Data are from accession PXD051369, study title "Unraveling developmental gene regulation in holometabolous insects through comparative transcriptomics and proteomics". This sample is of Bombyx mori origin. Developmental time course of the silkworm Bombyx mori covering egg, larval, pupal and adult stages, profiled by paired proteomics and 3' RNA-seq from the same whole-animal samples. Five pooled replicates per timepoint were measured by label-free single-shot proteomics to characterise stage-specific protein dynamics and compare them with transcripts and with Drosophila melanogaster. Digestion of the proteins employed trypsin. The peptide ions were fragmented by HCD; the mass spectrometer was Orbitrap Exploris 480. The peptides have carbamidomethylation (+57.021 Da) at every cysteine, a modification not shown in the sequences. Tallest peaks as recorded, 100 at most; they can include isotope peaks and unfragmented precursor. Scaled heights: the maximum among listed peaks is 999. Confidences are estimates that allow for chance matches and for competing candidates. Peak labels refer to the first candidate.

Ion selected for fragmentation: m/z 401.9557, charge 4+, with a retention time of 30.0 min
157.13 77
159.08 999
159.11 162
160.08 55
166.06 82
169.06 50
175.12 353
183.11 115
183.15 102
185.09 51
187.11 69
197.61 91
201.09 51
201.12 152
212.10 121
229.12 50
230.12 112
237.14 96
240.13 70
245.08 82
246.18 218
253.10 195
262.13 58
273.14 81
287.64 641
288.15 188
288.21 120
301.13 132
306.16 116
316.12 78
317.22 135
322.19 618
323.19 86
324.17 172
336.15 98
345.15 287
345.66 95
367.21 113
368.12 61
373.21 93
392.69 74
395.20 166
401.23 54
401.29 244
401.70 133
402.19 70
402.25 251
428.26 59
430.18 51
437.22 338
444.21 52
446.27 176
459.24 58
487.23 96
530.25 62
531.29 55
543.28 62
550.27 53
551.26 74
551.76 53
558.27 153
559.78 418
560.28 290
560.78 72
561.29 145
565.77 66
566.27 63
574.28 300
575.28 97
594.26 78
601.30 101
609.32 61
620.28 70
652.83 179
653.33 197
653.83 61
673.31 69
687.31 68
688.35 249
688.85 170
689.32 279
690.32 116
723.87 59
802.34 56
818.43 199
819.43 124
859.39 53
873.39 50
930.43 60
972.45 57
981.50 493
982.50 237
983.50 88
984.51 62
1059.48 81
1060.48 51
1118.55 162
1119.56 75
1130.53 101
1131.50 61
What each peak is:
- 246.18: y2+ +VK
- 317.22: y3+ +A
- 159.11: y3++
- 446.27: y4+ +E
- 561.29: y5+ +D
- 818.43: y7+ +EK
- 981.50: y8+ +Y
- 1118.55: y9+ +H
- 559.78: y9++
- 609.32: y10++ +V
- 652.83: y11++ +S
- 688.35: y12++ +A
- 459.24: y12+++
- 723.87: y13++ +A
- 159.08: b2+ +AS
- 230.12: b3+ +A
- 428.26: y4-H2O+
- 543.28: y5-H2O+
- 212.10: b3-H2O+
- 306.16: int(SVH-H2O)
- 316.12: int(DEA)
- 324.17: int(SVH)
- 395.20: int(ASVH)
- 430.18: int(HYE)
- 444.21: int(KDEA)
- 487.23: int(SVHY)
- 558.27: int(HYEK)
- 160.08: b2+ M+1
- 560.28: y9++ M+1
- 560.78: y9++ M+2
- 653.33: y11++ M+1
- 653.83: y11++ M+2
- 688.85: y12++ M+1
- 819.43: y7+ M+1
- 982.50: y8+ M+1
- 983.50: y8+ M+2
- 1119.56: y9+ M+1
Suggested sequence: ASAASVHYEKDEAVK (confident)
Mods: none
Formula: C69H109N19O25
Mass error: +5.9 ppm
Share of listed intensity explained: 45%
From protein: glutathione transferase (GST sigma, Q5CCJ4)
Taxon: Bombyx mori
Measured neutral mass: 1603.794 Da
Order taken from the database: A1-S2, E9-K10, V14-K15